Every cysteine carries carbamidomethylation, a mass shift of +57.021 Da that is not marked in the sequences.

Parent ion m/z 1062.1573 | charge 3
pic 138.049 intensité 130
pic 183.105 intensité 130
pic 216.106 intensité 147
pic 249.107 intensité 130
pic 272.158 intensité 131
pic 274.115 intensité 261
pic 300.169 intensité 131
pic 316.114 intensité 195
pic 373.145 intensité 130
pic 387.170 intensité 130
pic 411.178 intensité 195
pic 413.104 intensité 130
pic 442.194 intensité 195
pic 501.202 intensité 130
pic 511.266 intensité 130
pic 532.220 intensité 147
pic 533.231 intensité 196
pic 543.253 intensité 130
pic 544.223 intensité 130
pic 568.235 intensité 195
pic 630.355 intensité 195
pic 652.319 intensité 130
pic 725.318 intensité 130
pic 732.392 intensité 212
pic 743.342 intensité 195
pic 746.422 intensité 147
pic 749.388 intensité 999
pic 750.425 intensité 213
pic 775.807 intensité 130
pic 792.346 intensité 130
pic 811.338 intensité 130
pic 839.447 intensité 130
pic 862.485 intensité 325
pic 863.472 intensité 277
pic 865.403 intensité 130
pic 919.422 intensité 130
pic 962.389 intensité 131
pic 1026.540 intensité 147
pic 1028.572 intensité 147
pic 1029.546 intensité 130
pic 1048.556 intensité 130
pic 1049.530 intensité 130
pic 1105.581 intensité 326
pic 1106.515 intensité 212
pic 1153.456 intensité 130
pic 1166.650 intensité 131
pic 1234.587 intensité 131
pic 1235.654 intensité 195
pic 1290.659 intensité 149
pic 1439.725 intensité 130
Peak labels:
y6: 749.388
y7 +I: 862.485
y8 +W: 1048.556
y9 +G: 1105.581
b5: 532.220
b9: 1153.456
Sequences that fit:
1) NSSGWWFCQVLSGAPSWEGWIPSNYLR - 60%
2) anything else - 40%
Observed mass: 3183.450 Da

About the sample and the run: organism=Homo sapiens. The proteins were cleaved with trypsin. Instrument of acquisition: TripleTOF 5600.